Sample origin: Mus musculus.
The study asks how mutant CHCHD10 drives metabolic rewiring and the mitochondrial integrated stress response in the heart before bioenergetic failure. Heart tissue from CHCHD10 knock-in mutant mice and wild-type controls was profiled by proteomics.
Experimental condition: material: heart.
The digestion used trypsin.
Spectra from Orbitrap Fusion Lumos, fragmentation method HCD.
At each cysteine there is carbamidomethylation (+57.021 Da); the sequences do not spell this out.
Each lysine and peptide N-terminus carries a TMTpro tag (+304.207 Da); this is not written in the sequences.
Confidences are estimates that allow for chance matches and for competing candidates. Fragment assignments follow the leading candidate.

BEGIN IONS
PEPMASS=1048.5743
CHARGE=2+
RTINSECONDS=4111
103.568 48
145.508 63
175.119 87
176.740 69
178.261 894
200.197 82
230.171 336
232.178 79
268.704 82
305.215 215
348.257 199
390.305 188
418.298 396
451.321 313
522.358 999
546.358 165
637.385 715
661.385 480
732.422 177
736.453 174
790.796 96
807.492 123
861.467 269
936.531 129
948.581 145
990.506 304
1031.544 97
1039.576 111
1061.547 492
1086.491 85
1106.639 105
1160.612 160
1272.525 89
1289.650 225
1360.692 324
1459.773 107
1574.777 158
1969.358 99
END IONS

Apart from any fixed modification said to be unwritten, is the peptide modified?
Yes, modified as follows: deamidation on N12.

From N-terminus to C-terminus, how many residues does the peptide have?
14 residues in total.

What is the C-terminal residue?
That is lysine (K).

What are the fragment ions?
451.321 is y1 +K, 522.358 is y2 +A, 637.385 is y3 +N(deam), 736.453 is y4 +V, 807.492 is y5 +A, 936.531 is y6 +E, 1106.639 is y8 +AV, 418.298 is b1 +L, 546.358 is b2 +Q, 661.385 is b3 +D, 732.422 is b4 +A, 861.467 is b5 +E, 990.506 is b6 +E, 1061.547 is b7 +A, 1160.612 is b8 +V, 1289.650 is b9 +E, 1360.692 is b10 +A, 1459.773 is b11 +V, 1574.777 is b12 +N(deam), 390.305 is a1, 1039.576 is prec-H2O^2, 305.215 is intact tag

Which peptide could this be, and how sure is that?
LQDAEEAVEAVN(deam)AK
Chance of being right: 99%

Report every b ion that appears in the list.
b1, b2, b3, b4, b5, b6, b7, b8, b9, b10, b11 and b12.

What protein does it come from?
Myosin-6 (Myh6, Q02566), residues 1399 to 1412 (shared; other genes: 1).